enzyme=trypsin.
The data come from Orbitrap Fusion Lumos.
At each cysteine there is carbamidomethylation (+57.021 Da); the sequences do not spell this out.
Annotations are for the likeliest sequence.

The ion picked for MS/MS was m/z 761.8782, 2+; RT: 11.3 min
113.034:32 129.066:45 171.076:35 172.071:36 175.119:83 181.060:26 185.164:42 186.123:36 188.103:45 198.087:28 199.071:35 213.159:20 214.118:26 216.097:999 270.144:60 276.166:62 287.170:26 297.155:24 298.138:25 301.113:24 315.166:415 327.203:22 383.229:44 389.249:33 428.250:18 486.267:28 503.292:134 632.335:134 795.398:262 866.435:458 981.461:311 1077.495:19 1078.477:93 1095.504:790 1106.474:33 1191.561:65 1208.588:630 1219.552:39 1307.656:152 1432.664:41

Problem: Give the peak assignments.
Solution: y1+ (175.119) | y2+ (276.166) | y3+ (389.249) | y4+ (503.292) | y5+ (632.335) | y6+ (795.398) | y7+ (866.435) | y8+ (981.461) | y9+ (1095.504) | y10+ (1208.588) | y11+ (1307.656) | b2+ (216.097) | b3+ (315.166) | b4+ (428.250) | y4-NH3+ (486.267) | y9-H2O+ (1077.495) | y9-NH3+ (1078.477) | y10-NH3+ (1191.561) | b2-H2O+ (198.087) | b2-NH3+ (199.071) | b3-H2O+ (297.155) | b3-NH3+ (298.138) | a2+ (188.103) | a3+ (287.170) | int(VL-CO) (185.164) | int(NV-CO) (186.123) | int(VL) (213.159) | int(NV) (214.118) | int(NDA) (301.113) | int(NVL) (327.203)

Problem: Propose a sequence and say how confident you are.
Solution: TNVLNDAYENLTR
Confidence: 0.99
Close rivals: none

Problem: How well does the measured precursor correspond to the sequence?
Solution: The calculated m/z equals 761.8784; accordingly, the error equals -0.3 ppm.

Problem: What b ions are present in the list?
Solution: b2, b3 and b4.